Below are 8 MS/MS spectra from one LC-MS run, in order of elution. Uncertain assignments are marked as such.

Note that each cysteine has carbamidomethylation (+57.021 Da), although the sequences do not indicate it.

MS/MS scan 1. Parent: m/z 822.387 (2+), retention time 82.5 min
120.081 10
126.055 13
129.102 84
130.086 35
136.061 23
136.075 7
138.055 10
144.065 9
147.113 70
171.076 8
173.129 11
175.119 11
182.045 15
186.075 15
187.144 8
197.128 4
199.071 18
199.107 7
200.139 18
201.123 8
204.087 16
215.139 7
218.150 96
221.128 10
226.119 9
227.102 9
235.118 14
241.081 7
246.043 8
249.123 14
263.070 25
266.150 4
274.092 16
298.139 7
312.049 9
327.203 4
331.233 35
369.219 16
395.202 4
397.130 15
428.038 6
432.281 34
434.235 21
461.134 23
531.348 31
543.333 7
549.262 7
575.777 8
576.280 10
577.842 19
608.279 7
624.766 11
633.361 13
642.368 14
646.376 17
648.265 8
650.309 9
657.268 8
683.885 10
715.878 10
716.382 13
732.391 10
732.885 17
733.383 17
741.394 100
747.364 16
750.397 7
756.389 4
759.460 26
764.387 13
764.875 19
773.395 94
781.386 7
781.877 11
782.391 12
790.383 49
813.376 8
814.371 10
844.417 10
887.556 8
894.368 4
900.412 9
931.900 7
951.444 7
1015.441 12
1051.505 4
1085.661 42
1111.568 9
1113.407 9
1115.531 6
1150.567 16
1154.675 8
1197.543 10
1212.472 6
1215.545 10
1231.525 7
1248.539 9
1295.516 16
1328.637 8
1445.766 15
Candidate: DM(ox)ES(ph)PTKLDVTLAK
Conf.: very high
PTMs: oxidation on M2 and phosphorylation on S4
Stretches of unproven order: E3-S4, P5-T6
Fragment annotation: 218.15 -> y2, 773.40 -> p-H3PO4^2+, 129.10 -> y1-H2O, 147.11 -> y1, 790.38 -> p-CH4SO^2+, 1085.66 -> y10, 331.23 -> y3, 130.09 -> y1-NH3, 432.28 -> y4, 531.35 -> y5, 759.46 -> y7, 263.07 -> b2, 461.13 -> b4-H3PO4, 577.84 -> y11-H3PO4^2+, 764.88 -> y13^2+, 199.07 -> b2-CH4SO, 200.14 -> y2-H2O, 646.38 -> y6, 1295.52 -> b11-H2O, 642.37 -> y12-H3PO4^2+, 716.38 -> y13-H3PO4^2+ 13C, 1015.44 -> b9-H3PO4, 715.88 -> y13-H3PO4^2+, 1215.55 -> b11-H3PO4, 1113.41 -> b9, 900.41 -> b8-H3PO4, 813.38 -> p-H2O^2+, 201.12 -> y2-NH3, 187.14 -> TL-CO internal, 657.27 -> b11^2+, 648.27 -> b11-H2O^2+, 887.56 -> y8, 1154.68 -> y11-H3PO4, 1328.64 -> b12-H3PO4, 215.14 -> TL internal, 543.33 -> y10^2+, 199.11 -> PT internal, 608.28 -> b11-H3PO4^2+, 1212.47 -> b10, 197.13 -> TL-H2O internal, 327.20 -> PTK internal

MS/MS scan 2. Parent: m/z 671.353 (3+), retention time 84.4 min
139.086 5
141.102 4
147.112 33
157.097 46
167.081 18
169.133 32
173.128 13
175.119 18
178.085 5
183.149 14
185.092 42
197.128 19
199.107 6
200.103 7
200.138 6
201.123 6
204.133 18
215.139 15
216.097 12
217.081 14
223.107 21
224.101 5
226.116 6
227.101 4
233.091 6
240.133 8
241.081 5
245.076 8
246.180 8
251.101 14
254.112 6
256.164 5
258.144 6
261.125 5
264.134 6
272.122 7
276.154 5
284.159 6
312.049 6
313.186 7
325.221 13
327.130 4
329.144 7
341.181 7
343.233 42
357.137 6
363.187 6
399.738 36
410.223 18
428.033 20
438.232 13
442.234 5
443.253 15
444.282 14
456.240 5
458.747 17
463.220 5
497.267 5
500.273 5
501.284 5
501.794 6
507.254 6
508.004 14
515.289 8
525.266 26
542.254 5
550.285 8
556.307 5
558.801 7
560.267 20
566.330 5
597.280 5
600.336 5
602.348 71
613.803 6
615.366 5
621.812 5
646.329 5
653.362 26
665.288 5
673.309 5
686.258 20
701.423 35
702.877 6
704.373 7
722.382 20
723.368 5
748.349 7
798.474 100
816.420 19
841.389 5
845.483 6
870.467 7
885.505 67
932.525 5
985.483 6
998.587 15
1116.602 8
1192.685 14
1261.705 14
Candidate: SPSGPVKS(ph)PPLSPVGTTPVK
Conf.: very high
PTMs: phosphorylation on S8
Stretches of unproven order: S1-P2, P5-V6, G15-T16
Fragment annotation: 798.47 -> y8, 602.35 -> y6, 885.51 -> y9, 157.10 -> a2, 343.23 -> y3, 185.09 -> b2, 399.74 -> y8^2+, 701.42 -> y7, 147.11 -> y1, 169.13 -> PV-CO internal, 525.27 -> b6, 653.36 -> b7, 722.38 -> b8-H3PO4, 197.13 -> PV internal, 410.22 -> b9-H3PO4^2+, 167.08 -> b2-H2O, 458.75 -> b10-H3PO4^2+, 998.59 -> y10, 443.25 -> y9^2+, 444.28 -> y4, 1261.71 -> y13-H3PO4, 1192.69 -> y12, 438.23 -> PSGPV internal, 173.13 -> LS-CO internal, 325.22 -> y3-H2O, 246.18 -> y2, 515.29 -> b11-H3PO4^2+, 240.13 -> VGT-H2O internal, 1116.60 -> b12-H3PO4, 341.18 -> SGPV internal, 272.12 -> b3, 558.80 -> b12-H3PO4^2+, 329.14 -> b4, 284.16 -> SPV internal, 507.25 -> b6-H2O, 201.12 -> LS internal, 258.14 -> VGT internal, 199.11 -> TP internal, 254.11 -> b3-H2O, 566.33 -> PSGPVK internal, 456.24 -> PVGTT internal, 497.27 -> a6

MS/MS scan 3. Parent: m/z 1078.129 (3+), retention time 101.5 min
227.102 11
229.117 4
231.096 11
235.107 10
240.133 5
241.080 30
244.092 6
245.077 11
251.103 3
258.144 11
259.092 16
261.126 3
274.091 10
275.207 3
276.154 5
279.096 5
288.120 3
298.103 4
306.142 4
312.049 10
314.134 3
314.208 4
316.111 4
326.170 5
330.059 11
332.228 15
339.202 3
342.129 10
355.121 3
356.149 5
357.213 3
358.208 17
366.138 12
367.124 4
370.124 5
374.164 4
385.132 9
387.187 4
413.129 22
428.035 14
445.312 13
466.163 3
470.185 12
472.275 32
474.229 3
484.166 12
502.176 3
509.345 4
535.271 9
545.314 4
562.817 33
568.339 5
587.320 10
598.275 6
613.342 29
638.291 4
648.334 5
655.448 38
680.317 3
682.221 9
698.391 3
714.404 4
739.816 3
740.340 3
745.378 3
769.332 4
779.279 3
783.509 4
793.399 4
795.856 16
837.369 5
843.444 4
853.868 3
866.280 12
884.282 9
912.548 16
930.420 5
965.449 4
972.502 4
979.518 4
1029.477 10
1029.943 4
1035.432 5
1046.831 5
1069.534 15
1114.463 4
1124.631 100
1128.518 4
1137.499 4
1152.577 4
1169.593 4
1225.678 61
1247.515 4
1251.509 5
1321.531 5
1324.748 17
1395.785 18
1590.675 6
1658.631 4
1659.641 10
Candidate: EEGDASEDS(ph)PLSSAS(ph)SQAVTPDEQPILGKK
Conf.: very low
Could also be: EEGDAS(ph)EDS(ph)PLSSASSQAVTPDEQPILGKK (very low); EEGDASEDS(ph)PLSS(ph)ASSQAVTPDEQPILGKK (very low); EEGDASEDS(ph)PLS(ph)SASSQAVTPDEQPILGKK (very low)
The doubt is over which residue is modified.
Fragment annotation (first sequence): 1124.63 -> y10, 1225.68 -> y11, 655.45 -> y6, 562.82 -> y10^2+, 241.08 -> b2-H2O, 613.34 -> y11^2+, 413.13 -> b4-H2O, 1395.79 -> y13, 1324.75 -> y12, 259.09 -> b2, 912.55 -> y8, 332.23 -> y3, 445.31 -> y4, 484.17 -> b5-H2O, 470.19 -> PDEQ internal, 231.10 -> a2, 245.08 -> ED internal, 342.13 -> PDE internal, 244.09 -> GDA internal, 298.10 -> b3-H2O, 316.11 -> b3, 783.51 -> y7, 509.35 -> PILGK internal, 275.21 -> y2, 698.39 -> y13^2+, 314.13 -> TPD internal, 339.20 -> QPI internal, 502.18 -> b5, 288.12 -> a3

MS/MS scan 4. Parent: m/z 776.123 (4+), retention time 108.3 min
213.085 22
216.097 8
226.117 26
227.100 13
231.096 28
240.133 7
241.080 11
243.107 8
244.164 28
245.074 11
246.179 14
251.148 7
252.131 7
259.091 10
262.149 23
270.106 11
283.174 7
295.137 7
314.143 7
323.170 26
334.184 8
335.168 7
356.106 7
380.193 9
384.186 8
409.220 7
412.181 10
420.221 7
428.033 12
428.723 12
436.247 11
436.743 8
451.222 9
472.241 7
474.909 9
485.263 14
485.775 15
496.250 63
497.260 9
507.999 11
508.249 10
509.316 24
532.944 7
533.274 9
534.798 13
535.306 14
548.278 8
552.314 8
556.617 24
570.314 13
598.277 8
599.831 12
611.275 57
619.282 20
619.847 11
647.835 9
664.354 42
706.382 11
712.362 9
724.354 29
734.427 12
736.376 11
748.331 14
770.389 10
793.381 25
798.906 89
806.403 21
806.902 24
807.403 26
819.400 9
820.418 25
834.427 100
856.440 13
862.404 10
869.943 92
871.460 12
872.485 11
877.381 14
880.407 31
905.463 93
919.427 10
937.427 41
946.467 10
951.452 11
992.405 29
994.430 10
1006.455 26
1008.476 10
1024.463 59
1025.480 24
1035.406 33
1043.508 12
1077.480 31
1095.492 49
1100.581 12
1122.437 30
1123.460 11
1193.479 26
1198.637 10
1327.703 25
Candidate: VRGPVPQHVVEEPDGAAAVASGSS(ph)LDSFSR
Conf.: high
Could also be: VRGPVPQHVVEEPDGAAAVASGS(ph)SLDSFSR (very low)
The doubt is over which residue is modified.
PTMs: phosphorylation on S24
Protein match: Proline-rich transmembrane protein 3 (PRRT3, F7HJU3)
Stretches of unproven order: V1-V5, P6-Q7, P13-D14, G22-S24, S29-R30
Fragment annotation (first sequence): 834.43 -> b16^2+, 905.46 -> b18^2+, 869.94 -> b17^2+, 798.91 -> b15^2+, 496.25 -> y4, 1024.46 -> y10-H3PO4, 611.28 -> y5, 1095.49 -> y11-H3PO4, 664.35 -> b12^2+, 937.43 -> y9-H3PO4, 1035.41 -> y9, 880.41 -> y8-H3PO4, 1122.44 -> y10, 724.35 -> y6, 231.10 -> EE-CO internal, 1193.48 -> y11, 226.12 -> PQ internal, 1327.70 -> b12, 793.38 -> b24^3+, 509.32 -> b5, 556.62 -> b16^3+, 262.15 -> y2, 213.09 -> PD internal, 485.78 -> b9^2+, 535.31 -> b10^2+, 227.10 -> EP internal, 734.43 -> b7, 599.83 -> b11^2+, 436.25 -> b8^2+, 241.08 -> EE-H2O internal, 270.11 -> PDG internal, 946.47 -> b19-NH3^2+, 259.09 -> EE internal, 770.39 -> b14^2+, 412.18 -> PDGAA internal, 533.27 -> b15^3+ 13C, 216.10 -> ASG internal, 532.94 -> b15^3+, 409.22 -> y3

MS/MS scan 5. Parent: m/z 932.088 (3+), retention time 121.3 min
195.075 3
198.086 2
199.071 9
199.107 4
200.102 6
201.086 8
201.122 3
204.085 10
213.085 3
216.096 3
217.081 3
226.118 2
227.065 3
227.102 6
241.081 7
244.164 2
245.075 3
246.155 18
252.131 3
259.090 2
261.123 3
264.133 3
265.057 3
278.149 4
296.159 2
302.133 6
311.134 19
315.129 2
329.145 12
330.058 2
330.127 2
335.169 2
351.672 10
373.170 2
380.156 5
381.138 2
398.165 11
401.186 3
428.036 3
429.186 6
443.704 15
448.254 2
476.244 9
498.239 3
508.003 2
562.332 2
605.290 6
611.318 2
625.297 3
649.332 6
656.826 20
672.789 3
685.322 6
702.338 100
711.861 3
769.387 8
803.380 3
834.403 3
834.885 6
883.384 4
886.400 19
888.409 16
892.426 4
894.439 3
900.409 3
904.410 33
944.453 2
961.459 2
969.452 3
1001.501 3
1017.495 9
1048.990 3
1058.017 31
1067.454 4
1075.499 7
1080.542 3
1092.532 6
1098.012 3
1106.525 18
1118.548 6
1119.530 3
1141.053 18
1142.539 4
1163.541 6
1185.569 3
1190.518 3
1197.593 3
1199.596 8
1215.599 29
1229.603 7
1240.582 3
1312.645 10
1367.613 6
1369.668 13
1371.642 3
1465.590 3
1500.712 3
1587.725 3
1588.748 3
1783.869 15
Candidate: EAQSPS(ph)PPHPVSMGPPTLW(ox)PETEAR
Conf.: very high
PTMs: phosphorylation on S6 and oxidation on W19
Protein match: Microtubule-associated protein 1A (MAP1A, H9Z8Z8)
Stretches of unproven order: E1-A2, S4-S6, P7-H9, P10-V11, T22-E23, A24-R25
Fragment annotation: 702.34 -> y6, 904.41 -> y7, 1058.02 -> y19^2+, 1215.60 -> y10, 656.83 -> y11^2+, 886.40 -> y7-H2O, 311.13 -> b3-H2O, 1141.05 -> y21-H3PO4^2+, 246.16 -> y2, 1783.87 -> y16, 443.70 -> y7-H2O^2+, 1369.67 -> y12, 329.15 -> b3, 398.17 -> b4-H2O, 1312.65 -> y11, 351.67 -> y6^2+, 1017.50 -> y8, 476.24 -> y4, 201.09 -> b2, 227.10 -> PE internal, 605.29 -> y5, 302.13 -> TEA internal, 200.10 -> AQ internal, 1118.55 -> y9, 685.32 -> y6-NH3, 1092.53 -> y20-H3PO4^2+, 892.43 -> y16^2+, 278.15 -> PPT-H2O internal, 199.11 -> PT internal, 1465.59 -> b14-NH3, 1197.59 -> y10-H2O, 1500.71 -> y13, 216.10 -> QS internal, 1587.73 -> y14, 265.06 -> PS(ph) internal, 252.13 -> GPP internal, 296.16 -> PPT internal, 198.09 -> QS-H2O internal, 611.32 -> PPTLW(ox) internal

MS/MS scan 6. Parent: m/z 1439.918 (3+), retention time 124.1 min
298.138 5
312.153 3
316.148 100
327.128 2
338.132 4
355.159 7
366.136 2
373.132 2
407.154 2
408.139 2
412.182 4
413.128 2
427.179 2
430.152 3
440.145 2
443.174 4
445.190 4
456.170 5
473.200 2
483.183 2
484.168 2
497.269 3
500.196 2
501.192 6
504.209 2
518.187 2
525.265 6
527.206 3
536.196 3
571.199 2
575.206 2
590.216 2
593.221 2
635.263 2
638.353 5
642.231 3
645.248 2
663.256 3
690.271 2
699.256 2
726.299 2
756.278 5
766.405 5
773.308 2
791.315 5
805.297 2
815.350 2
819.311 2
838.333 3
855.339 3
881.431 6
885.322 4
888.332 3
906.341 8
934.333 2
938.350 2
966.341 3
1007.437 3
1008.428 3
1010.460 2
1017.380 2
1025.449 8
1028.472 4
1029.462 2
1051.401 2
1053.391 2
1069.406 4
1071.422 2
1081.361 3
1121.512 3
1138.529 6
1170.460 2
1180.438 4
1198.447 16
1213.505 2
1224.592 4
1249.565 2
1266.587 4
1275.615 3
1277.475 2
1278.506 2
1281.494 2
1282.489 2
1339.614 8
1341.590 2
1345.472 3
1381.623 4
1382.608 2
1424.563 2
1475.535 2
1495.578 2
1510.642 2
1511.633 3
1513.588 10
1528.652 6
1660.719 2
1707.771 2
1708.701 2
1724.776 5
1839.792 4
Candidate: NEEGAPQEGILQDM(ox)PVDPDNEAYEM(ox)PSEEGYQDYEPEA
Conf.: high
PTMs: oxidation on M14 and oxidation on M25
Protein match: Alpha-synuclein (SNCA, P61143)
Stretches of unproven order: N1-E3, P6-Q7, G9-I10, P15-V16, P18-M25, P26-E29, G30-Y34, P36-A38
Fragment annotation: 316.15 -> y3, 1513.59 -> y13, 1025.45 -> b10, 355.16 -> PQE internal, 501.19 -> b5, 525.27 -> PQEGI internal, 1528.65 -> b14, 1138.53 -> b11, 298.14 -> y3-H2O, 456.17 -> PDNE internal, 1724.78 -> b16, 443.17 -> PSEE internal, 412.18 -> PQEG internal, 445.19 -> y4, 1839.79 -> b17, 1381.62 -> b13, 1266.59 -> b12, 1008.43 -> b10-NH3, 855.34 -> b8, 536.20 -> QDYE internal, 1121.51 -> b11-NH3, 312.15 -> PVD internal, 527.21 -> PDNEA internal, 1511.63 -> b14-NH3, 663.26 -> PSEEGY internal, 1007.44 -> b10-H2O, 430.15 -> b4, 1495.58 -> y13-H2O, 1510.64 -> b14-H2O, 407.15 -> YQD internal, 373.13 -> b3, 690.27 -> PDNEAY internal, 440.15 -> YEM(ox) internal, 483.18 -> b5-H2O, 427.18 -> y4-H2O, 408.14 -> DYE internal, 413.13 -> b4-NH3, 327.13 -> PDN internal, 484.17 -> b5-NH3, 504.21 -> LQDM(ox) internal, 726.30 -> b7, 500.20 -> PSEEG internal, 1071.42 -> y9, 1249.57 -> b12-NH3

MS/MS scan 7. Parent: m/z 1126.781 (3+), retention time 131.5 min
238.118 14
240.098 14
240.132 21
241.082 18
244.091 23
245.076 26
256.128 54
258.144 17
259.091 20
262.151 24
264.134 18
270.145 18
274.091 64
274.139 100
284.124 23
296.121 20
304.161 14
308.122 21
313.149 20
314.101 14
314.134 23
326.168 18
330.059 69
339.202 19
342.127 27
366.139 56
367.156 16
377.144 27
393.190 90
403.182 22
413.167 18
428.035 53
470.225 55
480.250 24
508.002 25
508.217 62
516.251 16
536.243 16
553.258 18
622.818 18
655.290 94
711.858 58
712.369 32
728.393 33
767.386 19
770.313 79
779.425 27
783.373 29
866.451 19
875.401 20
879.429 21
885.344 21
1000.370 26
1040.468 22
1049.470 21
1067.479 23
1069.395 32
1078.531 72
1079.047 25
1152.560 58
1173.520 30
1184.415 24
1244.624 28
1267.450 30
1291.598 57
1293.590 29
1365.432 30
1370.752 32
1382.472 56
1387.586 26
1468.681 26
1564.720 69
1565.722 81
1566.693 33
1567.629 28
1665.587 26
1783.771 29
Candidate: GYSSLDQSPDEKPLVALDT(ph)DS(ph)DDDFDMSR
Conf.: low
Could also be: GYSSLDQS(ph)PDEKPLVALDTDS(ph)DDDFDMSR (very low); GYSS(ph)LDQSPDEKPLVALDTDS(ph)DDDFDMSR (very low)
The doubt is over which residue is modified.
Fragment annotation (first sequence): 655.29 -> y5, 393.19 -> y3, 770.31 -> y6, 508.22 -> y4, 470.23 -> PDEK internal, 1069.40 -> y9-H3PO4, 1365.43 -> y11-H3PO4, 342.13 -> PDE internal, 377.14 -> b4-H2O, 1387.59 -> b13-NH3, 1000.37 -> y8, 1184.42 -> y10-H3PO4, 262.15 -> y2, 403.18 -> SSLD internal, 1040.47 -> b19-NH3^2+, 308.12 -> b3, 885.34 -> y7, 313.15 -> QSP internal

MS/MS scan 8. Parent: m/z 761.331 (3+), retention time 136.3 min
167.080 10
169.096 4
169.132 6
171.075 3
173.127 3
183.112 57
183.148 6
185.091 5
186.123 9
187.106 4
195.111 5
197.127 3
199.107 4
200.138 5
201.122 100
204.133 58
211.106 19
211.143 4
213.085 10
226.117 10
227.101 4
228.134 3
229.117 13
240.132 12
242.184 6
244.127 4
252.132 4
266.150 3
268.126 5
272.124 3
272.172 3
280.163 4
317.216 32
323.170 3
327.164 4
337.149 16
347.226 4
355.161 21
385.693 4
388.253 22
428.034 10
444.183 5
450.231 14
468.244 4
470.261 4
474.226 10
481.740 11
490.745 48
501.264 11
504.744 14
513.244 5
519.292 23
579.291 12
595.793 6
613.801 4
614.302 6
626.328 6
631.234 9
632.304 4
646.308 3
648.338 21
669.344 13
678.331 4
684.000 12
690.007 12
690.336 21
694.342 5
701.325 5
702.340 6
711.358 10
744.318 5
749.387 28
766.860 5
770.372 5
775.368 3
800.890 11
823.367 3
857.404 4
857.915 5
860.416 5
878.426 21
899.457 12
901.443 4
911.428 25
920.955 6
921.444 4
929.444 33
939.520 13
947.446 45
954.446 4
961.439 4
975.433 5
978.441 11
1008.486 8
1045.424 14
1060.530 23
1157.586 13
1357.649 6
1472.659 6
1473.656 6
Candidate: EVGSLKDMS(ph)PLS(ph)ETEMALGK
Conf.: high
Could also be: EVGS(ph)LKDMSPLS(ph)ETEMALGK (very low)
The doubt is over which residue is modified.
PTMs: phosphorylation on S9 and phosphorylation on S12
Stretches of unproven order: E1-V2, G3-M8, S9-L11, G19-K20
Fragment annotation (first sequence): 201.12 -> a2, 204.13 -> y2, 947.45 -> y9-H3PO4, 929.44 -> b9-H3PO4, 317.22 -> y3, 749.39 -> y7, 1060.53 -> y10-H3PO4, 519.29 -> y5, 388.25 -> y4, 355.16 -> b4-H2O, 648.34 -> y6, 878.43 -> y8, 211.11 -> b2-H2O, 1045.42 -> y9, 229.12 -> b2, 1157.59 -> y11-H3PO4, 579.29 -> y11-H3PO4^2+, 978.44 -> y18-H3PO4^2+, 711.36 -> b7-H2O, 474.23 -> y9-H3PO4^2+, 186.12 -> y2-H2O, 183.15 -> PL-CO internal, 242.18 -> LK internal, 860.42 -> b8, 268.13 -> b3-H2O, 211.14 -> PL internal, 468.24 -> b5-H2O, 244.13 -> KD internal, 187.11 -> y2-NH3

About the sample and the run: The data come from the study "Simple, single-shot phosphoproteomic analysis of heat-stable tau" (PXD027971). The study covers Macaca mulatta and Rattus norvegicus. The sample: material: dorsolateral prefrontal cortex; time: 28.6 years of age; age group: aged; extract: heat-stable fraction, TiO2 phosphopeptide enrichment. Protease for the digest: trypsin. Analysis was carried out on Q Exactive.